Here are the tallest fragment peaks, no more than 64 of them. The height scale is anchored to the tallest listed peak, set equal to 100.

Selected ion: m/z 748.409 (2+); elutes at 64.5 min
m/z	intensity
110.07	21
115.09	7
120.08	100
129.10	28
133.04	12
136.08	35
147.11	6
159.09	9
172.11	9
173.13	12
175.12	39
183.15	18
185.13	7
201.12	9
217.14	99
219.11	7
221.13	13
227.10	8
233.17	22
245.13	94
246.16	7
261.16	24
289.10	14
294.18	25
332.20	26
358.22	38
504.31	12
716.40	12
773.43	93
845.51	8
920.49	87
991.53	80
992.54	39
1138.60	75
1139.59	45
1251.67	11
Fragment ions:
175.12  y_1+ +R
246.16  y_2+ +A
716.40  y_7+
773.43  y_8+ +G
920.49  y_9+ +F
991.53  y_10+ +A
1138.60  y_11+ +F
1251.67  y_12+ +L
245.13  b_2+ +MI
358.22  b_3+ +L
217.14  a_2+
185.13  internal-AL
219.11  internal-FA
233.17  internal-LF-CO
261.16  internal-LF
332.20  internal-LFA
120.08  imm. F
Plausible peptides: {"MILFAFGSALAQAR": "99%"}
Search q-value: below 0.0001; Taxon: Homo sapiens; Observed mass: 1494.803 Da; Order not fixed by the main ion series: M1-I2, S8-Q12

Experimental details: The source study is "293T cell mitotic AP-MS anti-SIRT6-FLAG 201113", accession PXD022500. Material from Homo sapiens was analysed. Experimental condition: strain: HEK293T; material: cells; treatment: paclitaxel (mitotic arrest); time: mitosis; medium: DMEM with 10% fetal bovine serum; extract: anti-FLAG immunoprecipitation, in-gel digest. Proteolytic enzyme: trypsin. MS2 spectra: HCD, acquired on Q Exactive HF.